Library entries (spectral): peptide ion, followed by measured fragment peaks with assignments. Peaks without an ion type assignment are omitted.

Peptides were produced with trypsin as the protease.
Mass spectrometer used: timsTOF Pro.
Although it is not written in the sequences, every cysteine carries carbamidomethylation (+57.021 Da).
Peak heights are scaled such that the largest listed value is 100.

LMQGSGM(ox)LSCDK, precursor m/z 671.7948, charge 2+
422.1676 20 y3
491.1893 12 y4-H2O
509.2016 30 y4
540.7296 26 y10-H2O²⁺
604.2794 12 y5-H2O
615.2630 10 y11²⁺
622.2873 55 y5
721.2958 11 b7
769.3165 18 y6
826.3365 33 y7
849.3723 18 y8-CH4SO
906.3978 34 y9-CH4SO
913.3716 30 y8
970.4000 100 y9
1080.4434 16 y10-H2O
1081.4326 43 b10
1098.4575 75 y10
Confidence: 99%